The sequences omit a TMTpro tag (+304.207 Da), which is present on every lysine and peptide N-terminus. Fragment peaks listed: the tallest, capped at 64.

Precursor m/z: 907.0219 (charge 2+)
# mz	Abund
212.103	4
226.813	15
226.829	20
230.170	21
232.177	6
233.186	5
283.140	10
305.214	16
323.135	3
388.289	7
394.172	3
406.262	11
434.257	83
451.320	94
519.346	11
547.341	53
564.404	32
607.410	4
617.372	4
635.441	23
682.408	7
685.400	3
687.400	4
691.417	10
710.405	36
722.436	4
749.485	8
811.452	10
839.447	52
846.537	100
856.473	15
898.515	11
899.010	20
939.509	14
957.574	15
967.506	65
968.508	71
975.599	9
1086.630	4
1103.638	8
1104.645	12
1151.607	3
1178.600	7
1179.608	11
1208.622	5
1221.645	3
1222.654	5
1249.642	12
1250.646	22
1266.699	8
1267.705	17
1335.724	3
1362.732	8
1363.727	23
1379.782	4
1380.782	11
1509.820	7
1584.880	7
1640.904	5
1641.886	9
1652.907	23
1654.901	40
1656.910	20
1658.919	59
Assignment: EIYEQPNAIK
Confidence in the match: secure
Modified residues: only the fixed ones; Molecular formula: C70[13C]14H135N15[15N]4O24; Theoretical neutral mass: 1812.0278 Da; Precursor error: +0.8 ppm; Share of listed intensity explained: 65%; Bond coverage: 9 of 9; Stretches of unproven order: none
Annotated peaks:
y1 +K	451.32
y2 +I	564.40
y3 +A	635.44
y4 +N	749.49
y5 +P	846.54
y7 +EQ	1103.64
y8 +Y	1266.70
y9 +I	1379.78
b1 +E	434.26
b2 +I	547.34
b3 +Y	710.41
b4 +E	839.45
b5 +Q	967.51
b7 +PN	1178.60
b8 +A	1249.64
b9 +I	1362.73
y6-NH3	957.57
a1	406.26
a2	519.35
a3	682.41
a4	811.45
a5	939.51
a8	1221.65
parent-NH3++	898.52
int PN	212.10
int PNA	283.14
tag ion	305.21
parent-NH3++ isotope	899.01
b5 isotope	968.51

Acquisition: Digestion: trypsin. These spectra were measured on Orbitrap Fusion Lumos.